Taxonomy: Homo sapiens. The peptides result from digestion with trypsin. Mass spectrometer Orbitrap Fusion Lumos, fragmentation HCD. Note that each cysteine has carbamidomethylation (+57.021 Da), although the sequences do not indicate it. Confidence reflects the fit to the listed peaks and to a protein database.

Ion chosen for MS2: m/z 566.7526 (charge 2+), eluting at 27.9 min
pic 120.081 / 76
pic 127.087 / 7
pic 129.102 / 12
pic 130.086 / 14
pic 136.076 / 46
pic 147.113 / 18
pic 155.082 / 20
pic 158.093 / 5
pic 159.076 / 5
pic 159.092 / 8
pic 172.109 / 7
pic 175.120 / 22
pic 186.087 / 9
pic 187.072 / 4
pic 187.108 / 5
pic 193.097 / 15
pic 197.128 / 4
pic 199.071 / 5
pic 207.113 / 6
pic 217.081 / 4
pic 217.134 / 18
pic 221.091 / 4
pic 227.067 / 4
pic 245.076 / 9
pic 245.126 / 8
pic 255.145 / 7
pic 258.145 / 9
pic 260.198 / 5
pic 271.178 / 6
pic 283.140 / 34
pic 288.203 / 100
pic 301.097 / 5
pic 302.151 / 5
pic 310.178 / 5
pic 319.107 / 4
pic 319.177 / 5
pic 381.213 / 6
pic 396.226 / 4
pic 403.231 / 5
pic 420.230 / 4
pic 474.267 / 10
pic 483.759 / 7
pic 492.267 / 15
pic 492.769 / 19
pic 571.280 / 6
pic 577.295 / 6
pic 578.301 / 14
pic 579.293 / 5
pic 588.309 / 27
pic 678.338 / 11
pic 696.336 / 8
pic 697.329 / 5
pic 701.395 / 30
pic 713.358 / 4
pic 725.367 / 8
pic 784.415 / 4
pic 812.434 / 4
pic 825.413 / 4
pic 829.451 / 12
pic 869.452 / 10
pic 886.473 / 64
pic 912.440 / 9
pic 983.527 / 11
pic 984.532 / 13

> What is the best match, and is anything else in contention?
EDYFGTCIK
Assignment confidence: near certain

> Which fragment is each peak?
120.081 imm F
136.076 imm Y
147.113 y1
578.301 y5
130.086 y1-NH3
129.102 y1-H2O
245.076 b2
725.367 y6
301.097 internal GTC-H2O
260.198 y2
217.081 a2
420.230 y3
227.067 b2-H2O
319.107 internal GTC
Apparently also in the isolation window: FPGQLNADLR, charge 2, m/z 565.80; its peaks: y1 175.120, y2 288.203, b3 302.151, y3 403.231, y4 474.267, y5 588.309, y6 701.395, y7 829.451, y8 886.473, y9 983.527